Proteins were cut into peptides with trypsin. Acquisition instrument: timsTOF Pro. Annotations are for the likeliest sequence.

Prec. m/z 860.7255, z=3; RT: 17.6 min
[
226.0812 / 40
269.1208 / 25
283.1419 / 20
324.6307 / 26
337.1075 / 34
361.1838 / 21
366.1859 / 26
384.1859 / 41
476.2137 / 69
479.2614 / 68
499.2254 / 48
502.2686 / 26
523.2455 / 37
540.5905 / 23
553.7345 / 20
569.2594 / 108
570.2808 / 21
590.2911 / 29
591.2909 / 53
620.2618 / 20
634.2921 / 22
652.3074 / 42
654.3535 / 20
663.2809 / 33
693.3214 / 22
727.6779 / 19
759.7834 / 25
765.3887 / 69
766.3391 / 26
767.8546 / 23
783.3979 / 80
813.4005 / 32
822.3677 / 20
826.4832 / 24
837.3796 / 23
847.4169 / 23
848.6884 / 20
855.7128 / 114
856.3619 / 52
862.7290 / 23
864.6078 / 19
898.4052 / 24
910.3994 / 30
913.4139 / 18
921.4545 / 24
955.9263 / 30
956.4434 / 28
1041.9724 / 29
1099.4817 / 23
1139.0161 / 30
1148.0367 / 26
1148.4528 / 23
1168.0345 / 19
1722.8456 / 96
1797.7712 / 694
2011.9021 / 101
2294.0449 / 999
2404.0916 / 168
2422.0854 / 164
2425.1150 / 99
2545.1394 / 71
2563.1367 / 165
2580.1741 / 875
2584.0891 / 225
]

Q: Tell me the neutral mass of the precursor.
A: First m/z − 1.00728, then × 3: 2579.155 Da.

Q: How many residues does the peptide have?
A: Peptide length = 23 residues.

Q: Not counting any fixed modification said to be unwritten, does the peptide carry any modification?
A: None.

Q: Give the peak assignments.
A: y3 +ADR = 361.1838, y4 +D = 476.2137, y7 +HVW = 898.4052, y8^2 +F = 523.2455, y11^2 +NPE = 693.3214, y13^2 +EE = 822.3677, y15 +PG = 1797.7712, y16^2 +L = 955.9263, y17 +T = 2011.9021, y18^2 +A = 1041.9724, y20 +PN = 2294.0449, y21 +Q = 2422.0854, b4 = 384.1859, b6 +NA = 569.2594, b8 +TL = 783.3979, b17^2 = 910.3994, y20-NH3^2 = 1139.0161, y21-H2O = 2404.0916, b3-H2O = 269.1208, b7-H2O = 652.3074, b8-H2O = 765.3887, parent = 2580.1741, internal FHVW = 570.2808

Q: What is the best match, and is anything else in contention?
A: ASQPNATLPGEENPEFHVWDADR
Probability correct: 0.99

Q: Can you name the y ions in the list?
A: y3, y4, y7, y8, y11, y13, y15, y16, y17, y18, y20 and y21.

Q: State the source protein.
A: L-fuculokinase (fucK, B2UN37), residues 28 to 50.

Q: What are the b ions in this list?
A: b4, b6, b8 and b17.